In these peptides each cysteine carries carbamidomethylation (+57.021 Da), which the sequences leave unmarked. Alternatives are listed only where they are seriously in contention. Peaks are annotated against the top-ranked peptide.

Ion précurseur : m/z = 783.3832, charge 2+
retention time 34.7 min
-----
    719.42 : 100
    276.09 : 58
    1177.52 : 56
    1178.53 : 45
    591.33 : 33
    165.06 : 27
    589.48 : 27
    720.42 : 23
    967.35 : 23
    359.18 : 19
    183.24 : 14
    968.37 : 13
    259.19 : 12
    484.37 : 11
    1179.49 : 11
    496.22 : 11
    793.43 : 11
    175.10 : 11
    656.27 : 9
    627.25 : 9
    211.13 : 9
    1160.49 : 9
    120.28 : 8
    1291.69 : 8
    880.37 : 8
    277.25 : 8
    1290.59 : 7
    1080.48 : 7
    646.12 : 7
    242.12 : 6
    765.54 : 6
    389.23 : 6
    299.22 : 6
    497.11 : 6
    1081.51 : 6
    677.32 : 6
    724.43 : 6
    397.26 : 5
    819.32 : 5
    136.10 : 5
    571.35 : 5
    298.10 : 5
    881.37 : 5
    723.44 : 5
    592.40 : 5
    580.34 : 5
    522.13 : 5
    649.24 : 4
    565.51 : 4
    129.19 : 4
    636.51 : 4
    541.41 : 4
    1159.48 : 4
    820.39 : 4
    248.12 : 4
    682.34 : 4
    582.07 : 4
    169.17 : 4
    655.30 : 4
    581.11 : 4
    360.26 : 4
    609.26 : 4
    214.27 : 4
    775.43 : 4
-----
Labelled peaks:
175.10 → y_1
359.18 → y_3
496.22 → y_4
656.27 → y_5
793.43 → y_6
397.26 → y_6^2+
880.37 → y_7
967.35 → y_8
484.37 → y_8^2+
1080.48 → y_9
1177.52 → y_10
589.48 → y_10^2+
1290.59 → y_11
276.09 → b_2
389.23 → b_3
1159.48 → y_10-H2O
1160.49 → y_10-NH3
259.19 → b_2-NH3
248.12 → a_2
571.35 → a_5
360.26 → y_3 M+1
881.37 → y_7 M+1
968.37 → y_8 M+1
1081.51 → y_9 M+1
1178.53 → y_10 M+1
Candidates:
- FQLPISSHCHPSR (99%)
Mods: only the fixed ones
Calculated mass: 1564.7569 Da
Mass error: -3.2 ppm
Cleavages seen: 10 of 12
Protein match: Phosphoinositide 3-kinase regulatory subunit 4 (PIK3R4, Q99570)
Location: 1172-1184
Protein's organism: Homo sapiens
Observed mass: 1564.752 Da
Order taken from the database: F1-Q2, P11-S12

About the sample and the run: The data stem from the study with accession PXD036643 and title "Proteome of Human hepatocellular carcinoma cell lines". Material from Homo sapiens was analysed. Experimental condition: run type: fraction series; strain: HCCLM3; material: cultured cells; health: hepatocellular carcinoma; medium: DMEM with 10% fetal bovine serum; extract: whole-cell lysate tryptic peptides, high-pH reversed-phase fractionated; fraction: 6. Protease: trypsin. Mass spectrometer: Q Exactive HF. Fragmentation method: HCD. MS2 resolution: low (0.5 m/z tolerance).